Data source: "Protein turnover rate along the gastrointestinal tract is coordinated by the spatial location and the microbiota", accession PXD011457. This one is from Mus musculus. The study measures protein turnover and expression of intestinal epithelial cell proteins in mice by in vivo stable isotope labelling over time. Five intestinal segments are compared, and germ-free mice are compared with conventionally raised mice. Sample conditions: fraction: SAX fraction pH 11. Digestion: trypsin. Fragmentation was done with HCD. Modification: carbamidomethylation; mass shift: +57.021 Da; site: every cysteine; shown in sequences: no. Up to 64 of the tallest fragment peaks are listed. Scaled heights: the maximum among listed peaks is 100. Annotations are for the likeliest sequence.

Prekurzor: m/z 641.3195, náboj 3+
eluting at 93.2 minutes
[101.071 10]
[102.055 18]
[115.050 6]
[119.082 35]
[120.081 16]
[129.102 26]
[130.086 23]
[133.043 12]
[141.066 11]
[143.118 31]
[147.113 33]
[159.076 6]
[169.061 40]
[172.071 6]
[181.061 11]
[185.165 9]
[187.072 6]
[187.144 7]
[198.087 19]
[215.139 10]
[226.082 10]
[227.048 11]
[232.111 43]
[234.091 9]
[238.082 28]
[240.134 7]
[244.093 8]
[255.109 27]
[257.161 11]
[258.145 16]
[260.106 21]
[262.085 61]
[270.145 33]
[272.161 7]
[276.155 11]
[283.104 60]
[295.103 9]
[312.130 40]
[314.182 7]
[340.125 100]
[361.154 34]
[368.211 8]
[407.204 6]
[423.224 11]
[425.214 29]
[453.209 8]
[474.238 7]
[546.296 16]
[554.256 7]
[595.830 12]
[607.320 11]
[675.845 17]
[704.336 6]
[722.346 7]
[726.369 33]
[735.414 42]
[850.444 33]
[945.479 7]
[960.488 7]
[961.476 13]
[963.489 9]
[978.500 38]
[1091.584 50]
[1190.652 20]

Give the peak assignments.
y1+ 147.113
y2+ 276.155
y3+ 423.224
y6+ 735.414
y6++ 368.211
y7+ 850.444
y8+ 978.500
y9+ 1091.584
y9++ 546.296
y10+ 1190.652
y10++ 595.830
y11++ 675.845
y12++ 726.369
b2+ 187.072
b3+ 244.093
y1-H2O+ 129.102
y1-NH3+ 130.086
y2-H2O+ 258.145
y8-H2O+ 960.488
y8-NH3+ 961.476
b2-H2O+ 169.061
b3-H2O+ 226.082
b4-H2O+ 283.104
b5-H2O+ 340.125
b6-H2O+ 453.209
b7-H2O+ 554.256
a1+ 102.055
a2+ 159.076
GG internal 115.050
GGG internal 172.071
IT-CO internal 187.144
IT internal 215.139
CV-CO internal 232.111
TC-CO internal 234.091
CV internal 260.106
TC internal 262.085
GIT internal 272.161
TCV internal 361.154
ITCV internal 474.238
imm. Q 101.071
imm. F 120.081
imm. C(cam) 133.043

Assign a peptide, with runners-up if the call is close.
EGGGGITCVLQDGRVFEK
Estimated confidence: very high

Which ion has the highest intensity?
m/z 340.125 corresponds to b5-H2O+, i.e. the first 5 residues (EGGGG), charge 1+ after loss of water.

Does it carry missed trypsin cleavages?
The missed-cleavage count is 1, with no cut after R14.

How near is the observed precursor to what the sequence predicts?
Since the calculated m/z is 641.3194, the error works out to +0.2 ppm.

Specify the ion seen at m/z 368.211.
The identity of the m/z 368.211 peak is y6++: the last 6 residues (GRVFEK), charge 2+.